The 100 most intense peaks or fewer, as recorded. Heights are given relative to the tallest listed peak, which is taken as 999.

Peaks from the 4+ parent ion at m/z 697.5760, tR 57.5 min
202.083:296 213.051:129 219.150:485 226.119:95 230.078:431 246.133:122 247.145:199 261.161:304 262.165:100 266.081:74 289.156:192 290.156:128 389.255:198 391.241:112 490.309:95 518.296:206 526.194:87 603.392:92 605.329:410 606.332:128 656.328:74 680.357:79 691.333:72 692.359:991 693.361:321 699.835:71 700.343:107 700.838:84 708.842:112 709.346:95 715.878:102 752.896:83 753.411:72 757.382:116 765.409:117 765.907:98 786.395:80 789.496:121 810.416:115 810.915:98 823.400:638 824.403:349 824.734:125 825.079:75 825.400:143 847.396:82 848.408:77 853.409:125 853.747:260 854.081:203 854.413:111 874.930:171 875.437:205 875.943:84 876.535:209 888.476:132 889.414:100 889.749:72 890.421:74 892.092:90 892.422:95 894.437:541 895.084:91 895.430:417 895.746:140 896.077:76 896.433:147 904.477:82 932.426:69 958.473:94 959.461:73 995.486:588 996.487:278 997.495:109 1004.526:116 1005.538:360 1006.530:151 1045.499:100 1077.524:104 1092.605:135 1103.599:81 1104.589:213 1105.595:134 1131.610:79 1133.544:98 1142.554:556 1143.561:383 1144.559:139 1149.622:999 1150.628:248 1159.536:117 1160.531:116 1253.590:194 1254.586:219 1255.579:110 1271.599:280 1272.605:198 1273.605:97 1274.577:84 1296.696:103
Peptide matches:
- NDSNSATDREALNKEFTAMSSELTR | 99%
Mods: none
Formula: C112H183N35O46S
Monoisotopic mass: 2786.2777 Da
Intensity explained: 48%
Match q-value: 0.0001
From protein: Flagellin (fliC, Q884Y7)
Protein positions: 101-125
Measured neutral mass: 2786.275 Da
Residues the ladder does not order: N1-D2, S3-N4, S5-L12, L23-R25
Fragment annotation: y6 = 692.359; y7 = 823.400; y9 = 995.486; y10 = 1142.554; y8 = 894.437; b2 = 230.078; y5 = 605.329; y10 isotope = 1143.561; y7 isotope = 824.403; y6 isotope = 693.361; a2 = 202.083; y11 = 1271.599; y9 isotope = 996.487; y23+++ isotope = 853.747; y11-H2O isotope = 1254.586; y4 = 518.296; y23+++ 2nd isotope = 854.081; y11 isotope = 1272.605; y3 = 389.255; y11-H2O = 1253.590; y7 2nd isotope = 825.400; y10 2nd isotope = 1144.559; b2-NH3 = 213.051; y5 isotope = 606.332; y23+++ = 853.409; y23+++ 3rd isotope = 854.413; y11-H2O 2nd isotope = 1255.579; y9 2nd isotope = 997.495; y12++ = 700.343; y11 2nd isotope = 1273.605; b12 = 1274.577; y21+++ = 786.395

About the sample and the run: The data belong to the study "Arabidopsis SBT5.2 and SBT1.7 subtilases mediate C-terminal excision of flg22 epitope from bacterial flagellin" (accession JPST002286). The study sought Arabidopsis apoplastic proteases that cleave bacterial flagellin at the C-terminus of the flg22 epitope. Proteins secreted into submerged culture medium were separated by native two-dimensional electrophoresis, active gel pieces were found with a fluorescence-quenching substrate and identified by in-gel digestion proteomics. Flagellin digests made with medium from wild-type and subtilase mutant plants were compared, and the leaf apoplast proteome was compared with the submerged culture medium proteome. Apoplastic fluid or o-chlorophenol-extracted culture medium proteins (or gel pieces) reduced with TCEP, alkylated, Lys-C/trypsin digested, C18 desalted; flagellin digests extracted without trypsin. Nano-LC C18, Q Exactive DDA, HCD top10. Proteolytic enzyme: trypsin. Spectra from Q Exactive, fragmentation method HCD.